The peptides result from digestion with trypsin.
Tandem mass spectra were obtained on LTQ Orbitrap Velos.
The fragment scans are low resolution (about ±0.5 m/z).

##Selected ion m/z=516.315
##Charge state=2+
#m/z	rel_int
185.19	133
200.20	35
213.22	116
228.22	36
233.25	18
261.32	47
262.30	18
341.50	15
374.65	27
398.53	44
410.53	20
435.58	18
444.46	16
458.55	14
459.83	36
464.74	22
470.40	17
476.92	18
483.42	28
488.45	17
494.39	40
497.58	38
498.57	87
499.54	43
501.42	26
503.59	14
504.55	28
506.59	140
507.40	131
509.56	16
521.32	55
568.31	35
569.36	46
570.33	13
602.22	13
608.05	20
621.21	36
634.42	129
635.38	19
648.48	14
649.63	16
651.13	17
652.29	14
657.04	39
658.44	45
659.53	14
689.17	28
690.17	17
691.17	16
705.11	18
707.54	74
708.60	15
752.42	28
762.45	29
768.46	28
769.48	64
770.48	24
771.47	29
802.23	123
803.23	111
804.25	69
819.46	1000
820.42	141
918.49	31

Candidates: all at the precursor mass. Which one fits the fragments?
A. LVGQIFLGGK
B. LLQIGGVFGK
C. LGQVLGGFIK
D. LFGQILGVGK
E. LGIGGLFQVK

LVGQIFLGGK, labeled A.

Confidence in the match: firm, 99%
Peak identities:
a2: 185.19
b2: 213.22
y9 2+: 459.83
a5: 483.42
b5-NH3: 494.39
y5: 521.32
y6: 634.42
y6 iso1: 635.38
b6: 658.44
b6 iso1: 659.53
y7: 762.45
b7: 771.47
y8: 819.46
y8 iso1: 820.42
y9: 918.49